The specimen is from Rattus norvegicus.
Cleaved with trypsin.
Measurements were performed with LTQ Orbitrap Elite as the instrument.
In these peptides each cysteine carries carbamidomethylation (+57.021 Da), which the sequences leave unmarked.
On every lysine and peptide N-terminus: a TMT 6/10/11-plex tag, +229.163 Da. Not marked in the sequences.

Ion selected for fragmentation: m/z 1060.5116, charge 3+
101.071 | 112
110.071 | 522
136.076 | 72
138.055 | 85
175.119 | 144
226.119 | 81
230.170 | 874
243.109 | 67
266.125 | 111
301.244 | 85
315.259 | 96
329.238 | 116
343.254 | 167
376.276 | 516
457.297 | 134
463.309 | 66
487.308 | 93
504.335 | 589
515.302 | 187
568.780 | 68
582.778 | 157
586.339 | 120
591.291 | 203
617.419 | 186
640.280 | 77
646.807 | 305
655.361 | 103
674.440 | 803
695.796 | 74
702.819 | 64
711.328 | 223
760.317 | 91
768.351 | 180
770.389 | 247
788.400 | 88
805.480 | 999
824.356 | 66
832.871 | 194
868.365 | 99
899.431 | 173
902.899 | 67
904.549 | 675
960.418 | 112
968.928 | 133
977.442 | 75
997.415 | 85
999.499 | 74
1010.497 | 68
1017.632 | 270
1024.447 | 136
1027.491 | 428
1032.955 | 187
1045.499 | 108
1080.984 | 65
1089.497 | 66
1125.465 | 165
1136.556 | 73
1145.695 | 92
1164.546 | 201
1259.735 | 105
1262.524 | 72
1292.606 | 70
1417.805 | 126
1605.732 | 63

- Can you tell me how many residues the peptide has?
  It has 23 residues.

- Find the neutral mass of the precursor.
  In daltons, 3178.513, from (m/z − 1.00728) × 3.

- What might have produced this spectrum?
  LNES[Phospho]DEQHQENEGTNQLVMGIQK
ID confidence: firm, 99%

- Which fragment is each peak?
  y5: 805.48
tag ion: 230.17
y4: 674.44
y6: 904.55
y2: 504.34
H immonium: 110.07
y1: 376.28
b7-H3PO4: 1027.49
b9-H3PO4²⁺: 646.81
y7: 1017.63
b5-H3PO4: 770.39
b10-H3PO4²⁺: 711.33
b8-H3PO4: 1164.55
b12-H3PO4²⁺: 832.87
b16-H3PO4²⁺: 1032.96
y3: 617.42
b11-H3PO4²⁺: 768.35
b6-H3PO4: 899.43
b1: 343.25
b7: 1125.47
b8-H3PO4²⁺: 582.78
b2: 457.30
b15-H3PO4²⁺: 968.93
y11: 1417.81
b3: 586.34
Q immonium: 101.07
int QH: 266.13
y9: 1259.74
b4-H3PO4: 655.36
b5: 868.37
a1: 315.26
y2-NH3: 487.31
y8: 1145.70
b10²⁺: 760.32
b6: 997.42
b9²⁺: 695.80
b8: 1262.52
b9-H3PO4: 1292.61
int NQ: 243.11
b17-H3PO4²⁺: 1089.50

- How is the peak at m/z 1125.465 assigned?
  m/z 1125.465 is labelled b7, which refers to the first 7 residues (LNESDEQ), charge 1+.

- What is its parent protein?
  Transcription initiation factor TFIID subunit 7 (Taf7, A0A8I6ABH9), residues 253 to 275.

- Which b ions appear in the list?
  b1, b2, b3, b5, b6, b7, b8, b9 and b10.

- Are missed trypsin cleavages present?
  The peptide contains none.